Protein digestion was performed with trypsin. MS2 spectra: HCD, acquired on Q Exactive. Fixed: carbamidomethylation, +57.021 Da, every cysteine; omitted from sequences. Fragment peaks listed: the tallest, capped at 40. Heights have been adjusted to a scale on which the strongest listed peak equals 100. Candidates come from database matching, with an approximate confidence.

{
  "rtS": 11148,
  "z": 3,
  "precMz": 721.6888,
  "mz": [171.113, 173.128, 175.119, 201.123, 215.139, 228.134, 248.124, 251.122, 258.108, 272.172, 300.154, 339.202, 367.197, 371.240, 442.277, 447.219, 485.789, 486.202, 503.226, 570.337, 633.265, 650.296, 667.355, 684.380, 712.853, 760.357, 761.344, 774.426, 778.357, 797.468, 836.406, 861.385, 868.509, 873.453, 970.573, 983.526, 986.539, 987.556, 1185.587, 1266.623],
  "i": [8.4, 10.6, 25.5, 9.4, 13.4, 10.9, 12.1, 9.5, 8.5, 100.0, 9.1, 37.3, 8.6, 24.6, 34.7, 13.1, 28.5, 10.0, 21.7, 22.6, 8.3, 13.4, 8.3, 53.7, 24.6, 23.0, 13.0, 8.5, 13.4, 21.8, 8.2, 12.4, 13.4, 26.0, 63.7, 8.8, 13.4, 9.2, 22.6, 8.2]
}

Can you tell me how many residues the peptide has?
It has 20 residues.

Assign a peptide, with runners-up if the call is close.
AGM(+15.99)NLFQTVDSDALNQAVPR (99%)

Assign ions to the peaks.
int(AV)	171.11
int(TV-28)	173.13
y1	175.12
int(TV)	201.12
int(NL)	228.13
y2	272.17
int(DAL)	300.15
y3	371.24
y4	442.28
b5-17	486.20
b5	503.23
y5	570.34
b6-17	633.27
b6	650.30
y6-17	667.36
y6	684.38
b7	778.36
y7	797.47
b8-18	861.39
y8	868.51
y9	983.53
y11	1185.59